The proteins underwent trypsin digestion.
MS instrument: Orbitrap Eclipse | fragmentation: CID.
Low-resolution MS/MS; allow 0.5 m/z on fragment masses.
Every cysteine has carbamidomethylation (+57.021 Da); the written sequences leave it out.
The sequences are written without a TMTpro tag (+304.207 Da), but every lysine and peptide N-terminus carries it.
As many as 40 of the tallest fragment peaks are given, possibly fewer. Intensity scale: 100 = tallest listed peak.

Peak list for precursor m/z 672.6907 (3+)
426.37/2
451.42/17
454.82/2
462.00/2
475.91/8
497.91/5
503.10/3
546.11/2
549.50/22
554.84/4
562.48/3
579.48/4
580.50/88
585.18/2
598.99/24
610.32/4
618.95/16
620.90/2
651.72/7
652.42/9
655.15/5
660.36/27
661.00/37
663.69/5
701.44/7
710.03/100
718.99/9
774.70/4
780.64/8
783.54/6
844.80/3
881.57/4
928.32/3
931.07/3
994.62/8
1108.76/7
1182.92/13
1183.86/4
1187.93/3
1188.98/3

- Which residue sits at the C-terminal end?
  The residue is lysine (K).

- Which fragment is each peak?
  b10-H2O++ (710.03), y2 (580.50), b9-H2O++ (660.36), y1 (451.42), b8++ (618.95), b10++ (718.99), b3 (652.42), b6 (994.62), y4 (780.64), b7 (1108.76), b6++ (497.91), b5 (881.57), b7++ (554.84), y2-H2O (562.48)

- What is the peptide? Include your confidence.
  1. EMSDNLNQTVEK [0.99]

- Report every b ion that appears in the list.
  b3, b5, b6, b7, b8 and b10.